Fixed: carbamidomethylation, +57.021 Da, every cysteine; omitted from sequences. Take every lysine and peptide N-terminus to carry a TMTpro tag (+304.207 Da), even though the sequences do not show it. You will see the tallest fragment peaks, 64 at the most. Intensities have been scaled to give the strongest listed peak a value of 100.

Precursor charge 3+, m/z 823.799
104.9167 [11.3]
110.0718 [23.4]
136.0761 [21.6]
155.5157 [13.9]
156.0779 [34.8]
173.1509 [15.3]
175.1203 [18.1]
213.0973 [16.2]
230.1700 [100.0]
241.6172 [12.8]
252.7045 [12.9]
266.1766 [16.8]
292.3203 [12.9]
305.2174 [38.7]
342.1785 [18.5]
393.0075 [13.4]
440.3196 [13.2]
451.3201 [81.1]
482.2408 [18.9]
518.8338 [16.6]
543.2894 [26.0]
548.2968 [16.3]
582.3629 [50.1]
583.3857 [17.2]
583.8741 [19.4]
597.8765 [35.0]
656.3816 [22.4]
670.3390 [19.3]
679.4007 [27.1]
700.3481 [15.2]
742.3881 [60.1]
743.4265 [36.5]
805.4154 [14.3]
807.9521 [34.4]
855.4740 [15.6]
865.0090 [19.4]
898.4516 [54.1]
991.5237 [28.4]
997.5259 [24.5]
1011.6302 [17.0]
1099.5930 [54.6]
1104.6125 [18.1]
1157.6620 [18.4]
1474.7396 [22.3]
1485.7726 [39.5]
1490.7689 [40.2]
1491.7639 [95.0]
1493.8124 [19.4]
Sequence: KGIEGTYQELCMK 99%
Monoisotopic mass: 2468.3589 Da; Matched intensity: 28%; Backbone bonds with an ion: 8 of 12; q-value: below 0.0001; Protein match: Long-chain-fatty-acid--CoA ligase 6 (Acsl6, Q91WC3); Taxon: Mus musculus; Residues the ladder does not order: K1-E4, G5-T6
Fragment ions:
* 451.3201 = y1
* 742.3881 = y3
* 582.3629 = y2
* 743.4265 = b8++
* 597.8765 = b6++
* 807.9521 = b9++
* 679.4007 = b7++
* 136.0761 = imm(Y)
* 518.8338 = b4++
* 855.4740 = y4

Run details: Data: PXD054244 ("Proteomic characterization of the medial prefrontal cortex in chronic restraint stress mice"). The sample analysed here came from Mus musculus. The sample: material: medial prefrontal cortex. The proteins underwent trypsin digestion. Measured on Orbitrap Fusion Lumos.